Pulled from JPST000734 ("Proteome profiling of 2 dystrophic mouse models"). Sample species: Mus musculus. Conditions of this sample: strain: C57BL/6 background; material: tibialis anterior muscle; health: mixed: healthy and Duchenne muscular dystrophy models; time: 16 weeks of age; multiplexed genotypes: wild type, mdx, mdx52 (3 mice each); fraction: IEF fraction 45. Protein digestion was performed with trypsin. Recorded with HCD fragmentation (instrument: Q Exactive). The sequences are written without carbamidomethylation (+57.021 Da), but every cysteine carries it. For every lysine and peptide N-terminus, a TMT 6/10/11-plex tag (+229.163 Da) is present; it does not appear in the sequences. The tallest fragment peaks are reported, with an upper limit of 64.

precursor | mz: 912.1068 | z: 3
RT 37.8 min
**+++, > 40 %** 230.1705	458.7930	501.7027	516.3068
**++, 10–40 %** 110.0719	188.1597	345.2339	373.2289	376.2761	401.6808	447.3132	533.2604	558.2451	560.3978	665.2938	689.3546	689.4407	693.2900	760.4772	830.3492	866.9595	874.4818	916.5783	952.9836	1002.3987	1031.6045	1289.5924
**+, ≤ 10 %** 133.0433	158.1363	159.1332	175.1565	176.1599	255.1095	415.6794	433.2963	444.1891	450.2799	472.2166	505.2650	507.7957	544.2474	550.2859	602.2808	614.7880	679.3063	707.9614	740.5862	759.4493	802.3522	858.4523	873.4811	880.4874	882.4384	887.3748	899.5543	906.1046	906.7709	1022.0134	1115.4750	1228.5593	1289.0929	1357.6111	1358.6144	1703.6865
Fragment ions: no assignments
Peptide: unidentified